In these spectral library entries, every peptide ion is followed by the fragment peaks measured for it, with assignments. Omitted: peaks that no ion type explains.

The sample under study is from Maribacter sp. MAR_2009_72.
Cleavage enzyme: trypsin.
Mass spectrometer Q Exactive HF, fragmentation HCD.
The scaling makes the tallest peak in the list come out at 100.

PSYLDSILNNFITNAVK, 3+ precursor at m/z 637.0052
<peaks>
m/z 136.076, Int. 100 = imm Y
m/z 147.113, Int. 57 = y1+
m/z 157.097, Int. 15 = a2+
m/z 167.081, Int. 13 = b2-H2O+
m/z 185.091, Int. 25 = b2+
m/z 246.182, Int. 12 = y2+
m/z 287.134, Int. 23 = int. TNA
m/z 317.218, Int. 14 = y3+
m/z 330.145, Int. 13 = b3-H2O+
m/z 348.157, Int. 20 = b3+
m/z 386.203, Int. 9 = int. TNAV
m/z 400.217, Int. 16 = int. ITNA
m/z 433.243, Int. 10 = a4+
m/z 461.238, Int. 17 = b4+
m/z 532.310, Int. 68 = y5+
m/z 558.255, Int. 10 = b5-H2O+
m/z 576.263, Int. 38 = b5+
m/z 645.286, Int. 32 = b6-H2O+
m/z 645.392, Int. 70 = y6+
m/z 663.301, Int. 14 = b6+
m/z 748.393, Int. 11 = a7+
m/z 758.362, Int. 29 = b7-H2O+
m/z 776.387, Int. 20 = b7+
m/z 792.461, Int. 32 = y7+
m/z 889.461, Int. 19 = b8+
m/z 906.495, Int. 21 = y8+
m/z 1003.518, Int. 30 = b9+
m/z 1020.550, Int. 24 = y9+
m/z 1100.546, Int. 9 = b10-NH3+
</peaks>
Estimated probability: 99%

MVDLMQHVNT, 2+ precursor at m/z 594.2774
<peaks>
m/z 84.045, Int. 8 = imm Q-NH3
m/z 86.097, Int. 90 = imm L/I
m/z 87.056, Int. 6 = imm N
m/z 101.071, Int. 8 = imm Q
m/z 102.055, Int. 4 = y1-H2O+
m/z 104.053, Int. 40 = imm M
m/z 110.071, Int. 23 = imm H
m/z 120.066, Int. 3 = y1+
m/z 201.123, Int. 9 = int. DL-CO
m/z 203.121, Int. 100 = a2+
m/z 209.139, Int. 3 = int. HV-CO
m/z 215.103, Int. 3 = int. VD
m/z 216.098, Int. 8 = y2-H2O+
m/z 217.081, Int. 5 = y2-NH3+
m/z 229.119, Int. 3 = int. DL
m/z 231.116, Int. 21 = b2+
m/z 237.134, Int. 6 = int. HV
m/z 328.188, Int. 3 = int. VDL
m/z 346.143, Int. 23 = b3+
m/z 365.191, Int. 4 = int. QHV
m/z 397.164, Int. 5 = int. MQH
m/z 431.231, Int. 3 = a4+
m/z 459.233, Int. 3 = b4+
m/z 470.234, Int. 12 = y4+
m/z 496.235, Int. 5 = int. MQHV
m/z 510.251, Int. 2 = int. LMQH
m/z 580.279, Int. 6 = y5-H2O+
m/z 585.777, Int. 5 = prec-NH3++
m/z 598.291, Int. 5 = y5+
m/z 729.328, Int. 8 = y6+
m/z 824.401, Int. 3 = y7-H2O+
m/z 842.415, Int. 3 = y7+
m/z 855.393, Int. 4 = b7+
m/z 940.413, Int. 3 = y8-NH3+
m/z 954.442, Int. 2 = b8+
m/z 957.445, Int. 19 = y8+
m/z 1056.507, Int. 3 = y9+
</peaks>
Estimated probability: 99%